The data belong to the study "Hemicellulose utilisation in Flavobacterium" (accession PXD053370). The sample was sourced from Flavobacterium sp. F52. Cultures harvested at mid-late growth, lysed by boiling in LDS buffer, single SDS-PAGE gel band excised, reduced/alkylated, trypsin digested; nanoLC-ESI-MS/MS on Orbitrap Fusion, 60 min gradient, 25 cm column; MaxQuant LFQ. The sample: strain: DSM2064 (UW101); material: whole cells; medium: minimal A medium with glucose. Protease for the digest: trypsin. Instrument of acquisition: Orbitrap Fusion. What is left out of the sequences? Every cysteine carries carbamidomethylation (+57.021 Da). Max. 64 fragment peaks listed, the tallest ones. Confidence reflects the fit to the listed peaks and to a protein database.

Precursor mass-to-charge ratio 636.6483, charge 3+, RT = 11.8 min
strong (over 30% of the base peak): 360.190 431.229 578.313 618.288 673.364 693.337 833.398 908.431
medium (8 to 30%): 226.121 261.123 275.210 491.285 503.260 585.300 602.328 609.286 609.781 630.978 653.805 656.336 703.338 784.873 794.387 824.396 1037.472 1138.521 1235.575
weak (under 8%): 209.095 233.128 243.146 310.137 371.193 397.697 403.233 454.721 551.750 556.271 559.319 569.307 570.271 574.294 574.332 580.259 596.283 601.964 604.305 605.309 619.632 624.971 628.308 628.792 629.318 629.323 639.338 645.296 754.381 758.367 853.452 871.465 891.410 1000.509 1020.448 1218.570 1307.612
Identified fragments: y(2) 275.210 | y(4) 491.285 | y(5) 578.313 | y(6) 693.337 | y(7) 794.387 | y(7)^2+ 397.697 | y(8) 908.431 | y(8)^2+ 454.721 | y(9) 1037.472 | y(10) 1138.521 | y(11) 1235.575 | y(11)^2+ 618.288 | y(12)^2+ 653.805 | y(13)^2+ 703.338 | y(14)^2+ 784.873 | y(15)^2+ 833.398 | b(2) 243.146 | b(4) 503.260 | b(5) 602.328 | b(6) 673.364 | b(8) 871.465 | b(9) 1000.509 | y(8)-NH3 891.410 | y(9)-NH3 1020.448 | y(11)-H2O^2+ 609.286 | y(11)-NH3^2+ 609.781 | y(12)-NH3^2+ 645.296 | y(15)-H2O^2+ 824.396 | b(2)-NH3 226.121 | b(5)-NH3 585.300 | b(6)-NH3 656.336 | b(8)-H2O 853.452 | a(5) 574.332 | parent-NH3^3+ 630.978 | int(PY-CO) 233.128 | int(PY) 261.123 | int(PYV) 360.190 | int(PYVA) 431.229
Assignment: NKPYVAPTENTN[Deamidated]STDKK 99%
Precursor error: -2.2 ppm
Share of listed intensity explained: 85%
Backbone bonds with an ion: 13 of 16
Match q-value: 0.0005
Precursor neutral mass: 1906.923 Da